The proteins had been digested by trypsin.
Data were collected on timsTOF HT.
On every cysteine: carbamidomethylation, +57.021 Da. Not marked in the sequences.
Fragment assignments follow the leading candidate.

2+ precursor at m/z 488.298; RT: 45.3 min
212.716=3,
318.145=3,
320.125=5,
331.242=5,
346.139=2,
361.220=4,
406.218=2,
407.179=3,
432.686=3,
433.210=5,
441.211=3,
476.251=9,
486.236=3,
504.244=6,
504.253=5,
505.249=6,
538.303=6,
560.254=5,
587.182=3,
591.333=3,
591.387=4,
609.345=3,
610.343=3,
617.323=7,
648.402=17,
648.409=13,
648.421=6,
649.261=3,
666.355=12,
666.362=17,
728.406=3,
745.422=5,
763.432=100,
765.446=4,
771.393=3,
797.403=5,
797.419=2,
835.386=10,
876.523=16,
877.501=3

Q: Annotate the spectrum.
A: 591.39 y(5), 648.41 y(6) +G, 763.43 y(7) +D, 876.52 y(8) +I, 745.42 y(7)-H2O, 320.13 int. DGF, 433.21 int. IDGF

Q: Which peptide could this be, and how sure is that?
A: VIDGFLALK
Match probability: 0.99

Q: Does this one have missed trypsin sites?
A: The peptide contains none.